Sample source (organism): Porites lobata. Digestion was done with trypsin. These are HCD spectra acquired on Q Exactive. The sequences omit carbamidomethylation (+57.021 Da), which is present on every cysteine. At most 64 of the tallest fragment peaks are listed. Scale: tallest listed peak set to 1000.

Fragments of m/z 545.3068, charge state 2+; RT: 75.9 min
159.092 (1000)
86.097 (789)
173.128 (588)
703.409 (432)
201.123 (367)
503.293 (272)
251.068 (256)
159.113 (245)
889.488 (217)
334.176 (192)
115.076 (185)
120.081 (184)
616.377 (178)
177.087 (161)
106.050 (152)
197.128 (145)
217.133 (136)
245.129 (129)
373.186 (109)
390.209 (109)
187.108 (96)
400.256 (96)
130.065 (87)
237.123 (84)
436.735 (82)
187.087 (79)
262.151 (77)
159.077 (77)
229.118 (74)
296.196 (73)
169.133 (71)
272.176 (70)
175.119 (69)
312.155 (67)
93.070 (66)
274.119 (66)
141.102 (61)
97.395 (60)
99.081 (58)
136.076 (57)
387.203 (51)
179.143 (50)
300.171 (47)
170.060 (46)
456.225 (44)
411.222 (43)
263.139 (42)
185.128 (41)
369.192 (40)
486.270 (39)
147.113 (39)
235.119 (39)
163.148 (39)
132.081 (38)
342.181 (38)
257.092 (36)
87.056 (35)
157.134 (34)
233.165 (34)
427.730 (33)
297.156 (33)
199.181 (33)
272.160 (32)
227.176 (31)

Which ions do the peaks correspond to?
- 86.097: imm. L/I
- 159.092: imm. W
- 173.128: a2
- 175.119: y1
- 199.181: int IL-CO
- 201.123: b2
- 227.176: int IL
- 262.151: y2
- 272.176: int LW-CO
- 274.119: int WS
- 300.171: int LW
- 369.192: b3-H2O
- 373.186: y3-NH3
- 387.203: b3
- 390.209: y3
- 436.735: y7-NH3 2+
- 456.225: b4-H2O
- 486.270: y4-NH3
- 503.293: y4
- 616.377: y5
- 703.409: y6
- 889.488: y7

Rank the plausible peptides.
{"SLWSILQSR": "firm"}